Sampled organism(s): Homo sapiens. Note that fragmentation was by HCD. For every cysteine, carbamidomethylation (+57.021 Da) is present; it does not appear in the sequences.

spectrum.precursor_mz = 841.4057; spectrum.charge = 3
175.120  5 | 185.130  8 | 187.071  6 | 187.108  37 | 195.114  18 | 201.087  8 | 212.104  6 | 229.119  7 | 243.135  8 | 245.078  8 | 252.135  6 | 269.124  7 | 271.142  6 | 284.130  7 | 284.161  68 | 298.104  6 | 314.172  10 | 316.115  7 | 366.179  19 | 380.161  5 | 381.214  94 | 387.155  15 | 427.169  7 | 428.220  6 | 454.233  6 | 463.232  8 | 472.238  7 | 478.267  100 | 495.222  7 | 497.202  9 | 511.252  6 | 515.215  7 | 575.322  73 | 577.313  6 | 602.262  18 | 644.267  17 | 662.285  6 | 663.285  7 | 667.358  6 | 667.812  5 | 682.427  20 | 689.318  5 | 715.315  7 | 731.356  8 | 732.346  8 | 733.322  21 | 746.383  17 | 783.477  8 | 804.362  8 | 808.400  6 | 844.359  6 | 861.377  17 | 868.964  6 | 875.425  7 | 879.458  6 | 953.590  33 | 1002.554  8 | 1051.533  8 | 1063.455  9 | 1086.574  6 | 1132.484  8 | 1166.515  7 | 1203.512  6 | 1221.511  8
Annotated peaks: 187.108 is y2, 284.161 is y3, 381.214 is y4, 478.267 is y5, 575.322 is y6, 746.383 is y9, 875.425 is y10, 245.078 is b2, 316.115 is b3, 387.155 is b4, 515.215 is b5, 662.285 is b6, 733.322 is b7, 804.362 is b8, 861.377 is b9, 1063.455 is b11, 1221.511 is b13, 298.104 is b3-H2O, 497.202 is b5-H2O, 644.267 is b6-H2O, 715.315 is b7-H2O, 844.359 is b9-NH3, 1132.484 is b12-H2O, 1203.512 is b13-H2O, 185.130 is int. AL, 187.071 is int. DA, 195.114 is int. PP, 201.087 is int. EA, 212.104 is int. GGP, 243.135 is int. LE, 252.135 is int. GPP, 269.124 is int. GGGP, 271.142 is int. AAQ, 314.172 is int. ALE
Assignment: EDAAQFAAGMASALEALEGGGPPPPPA
Conf.: 0.99
PTMs: none; Formula: C110H168N28O38S; Explained intensity: 71%; Backbone bonds with an ion: 17 of 26; Neutral mass: 2521.195 Da; Residues whose order the peaks leave open: E1-D2, M10-A11, S12-A13, L14-L17, P26-A27